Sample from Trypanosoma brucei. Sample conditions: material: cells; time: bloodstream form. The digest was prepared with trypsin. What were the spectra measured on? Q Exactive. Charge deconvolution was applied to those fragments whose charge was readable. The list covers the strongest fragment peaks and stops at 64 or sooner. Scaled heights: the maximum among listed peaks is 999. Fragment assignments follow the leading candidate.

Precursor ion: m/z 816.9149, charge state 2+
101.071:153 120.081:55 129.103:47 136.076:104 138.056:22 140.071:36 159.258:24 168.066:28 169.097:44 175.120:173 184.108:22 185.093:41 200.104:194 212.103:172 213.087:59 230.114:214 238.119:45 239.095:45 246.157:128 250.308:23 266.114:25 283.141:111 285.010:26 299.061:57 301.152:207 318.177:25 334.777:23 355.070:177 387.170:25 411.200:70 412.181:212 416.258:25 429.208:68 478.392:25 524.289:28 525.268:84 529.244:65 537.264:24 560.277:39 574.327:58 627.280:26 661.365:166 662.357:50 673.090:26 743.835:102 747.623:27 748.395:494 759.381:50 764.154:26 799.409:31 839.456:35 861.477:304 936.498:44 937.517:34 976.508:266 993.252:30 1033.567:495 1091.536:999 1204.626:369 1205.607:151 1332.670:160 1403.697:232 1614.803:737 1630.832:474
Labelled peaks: y(1) +R 175.120, y(2) +A 246.157, y(4) +AV 416.258, y(6) +GT 574.327, y(7) +S 661.365, y(8) +S 748.395, y(9) +L 861.477, y(10) +D 976.508, y(11) +D 1091.536, y(12) +I 1204.626, y(13) +Q 1332.670, y(14) +A 1403.697, b(2) +QT 230.114, b(3) +A 301.152, b(4) +Q 429.208, y(11)-H2O^2 537.264, b(2)-H2O 212.103, b(2)-NH3 213.087, b(3)-H2O 283.141, b(4)-H2O 411.200, b(4)-NH3 412.181, b(5)-H2O 524.289, b(5)-NH3 525.268, a(1) 101.071, int(AQ) 200.104
Rank 1: QTAQIDDLSSGTAVAR 99%
Chemical formula: C66H113N21O27
Calculated monoisotopic mass: 1631.8115 Da
Precursor mass error: +2.3 ppm
Cleavages seen: 12 of 15
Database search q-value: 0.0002
Protein: IFT80/172/WDR35 TPR domain-containing protein (Tb10.70.6920, Q38CC3)
Species: Trypanosoma brucei
Measured neutral mass: 1631.815 Da
Residues whose order the peaks leave open: Q1-T2, G11-T12, A13-V14